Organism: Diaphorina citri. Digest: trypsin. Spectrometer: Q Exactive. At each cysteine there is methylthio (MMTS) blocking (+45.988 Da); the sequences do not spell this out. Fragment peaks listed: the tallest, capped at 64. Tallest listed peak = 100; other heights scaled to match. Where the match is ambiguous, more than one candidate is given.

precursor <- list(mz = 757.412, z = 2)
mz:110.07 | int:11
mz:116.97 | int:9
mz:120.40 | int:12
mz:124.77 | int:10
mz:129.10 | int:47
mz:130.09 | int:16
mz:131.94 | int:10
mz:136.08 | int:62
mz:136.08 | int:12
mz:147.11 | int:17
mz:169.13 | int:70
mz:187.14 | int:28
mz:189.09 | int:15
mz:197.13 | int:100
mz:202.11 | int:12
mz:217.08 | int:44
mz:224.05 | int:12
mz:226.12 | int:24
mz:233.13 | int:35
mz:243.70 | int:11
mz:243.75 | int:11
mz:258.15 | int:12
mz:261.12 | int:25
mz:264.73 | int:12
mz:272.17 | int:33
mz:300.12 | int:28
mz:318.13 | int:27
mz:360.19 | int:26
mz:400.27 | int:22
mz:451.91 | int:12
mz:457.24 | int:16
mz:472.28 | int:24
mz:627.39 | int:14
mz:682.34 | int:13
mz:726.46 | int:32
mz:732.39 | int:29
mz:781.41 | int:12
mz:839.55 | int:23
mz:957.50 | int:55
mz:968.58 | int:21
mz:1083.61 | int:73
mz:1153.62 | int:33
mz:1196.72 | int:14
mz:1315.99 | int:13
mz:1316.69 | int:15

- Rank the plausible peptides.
  SETIDEIVNIKPR
Reliability: 0.99
Close rivals: none close

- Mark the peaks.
  a2 = 189.09, b2 = 217.08, y2 = 272.17, b3-18 = 300.12, b3 = 318.13, y3 = 400.27, y5 = 627.39, y6 = 726.46, y7 = 839.55, y8 = 968.58, y9 = 1083.61